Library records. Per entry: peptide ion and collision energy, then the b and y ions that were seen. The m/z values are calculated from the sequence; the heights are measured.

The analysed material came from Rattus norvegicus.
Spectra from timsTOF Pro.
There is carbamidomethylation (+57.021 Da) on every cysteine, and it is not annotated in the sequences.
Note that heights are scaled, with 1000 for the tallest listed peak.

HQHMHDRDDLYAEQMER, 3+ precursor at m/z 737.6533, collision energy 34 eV
266.1248; 798 [b2]
346.6552; 586 [y5++]
435.2020; 96 [y3]
534.2242; 87 [b4]
563.2606; 336 [y4]
586.7361; 769 [b9++]
692.3032; 981 [y5]
724.8098; 567 [b11++]
763.3403; 846 [y6]
786.3100; 96 [b6]
824.8497; 1000 [b13++]
839.3679; 702 [y13++]
926.4036; 423 [y7]
973.4176; 404 [y15++]
1037.4469; 577 [y16++]
1039.4877; 817 [y8]

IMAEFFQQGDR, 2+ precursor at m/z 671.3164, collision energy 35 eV
245.1318; 220 [b2]
316.1689; 810 [b3]
445.2115; 750 [b4]
475.2260; 470 [y4]
603.2845; 960 [y5]
750.3529; 520 [y6]
897.4213; 790 [y7]
995.4655; 220 [b8]
1026.4640; 1000 [y8]
1097.5011; 760 [y9]
1228.5415; 380 [y10]

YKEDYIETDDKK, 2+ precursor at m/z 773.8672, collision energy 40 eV
275.2078; 604 [y2]
292.1656; 578 [b2]
390.2347; 422 [y3]
421.2082; 370 [b3]
505.2617; 461 [y4]
536.2351; 409 [b4]
606.3093; 526 [y5]
735.3519; 1000 [y6]
812.3825; 442 [b6]
848.4360; 448 [y7]
941.4251; 455 [b7]
1011.4993; 364 [y8]
1126.5262; 169 [y9]
1157.4998; 416 [b9]
1255.5688; 416 [y10]
1272.5266; 338 [b10]

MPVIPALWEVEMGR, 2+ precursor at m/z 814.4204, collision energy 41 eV
328.1689; 652 [b3]
441.2530; 1000 [b4]
720.3345; 355 [y6]
722.4269; 427 [b7]
1090.5350; 500 [y9]
1187.5878; 457 [y10]
1300.6719; 80 [y11]

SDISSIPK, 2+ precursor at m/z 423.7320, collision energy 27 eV
244.1656; 939 [y2]
357.2496; 565 [y3]
403.1823; 496 [b4]
444.2816; 478 [y4]
531.3137; 1000 [y5]
603.2985; 565 [b6]
644.3978; 356 [y6]
759.4247; 304 [y7]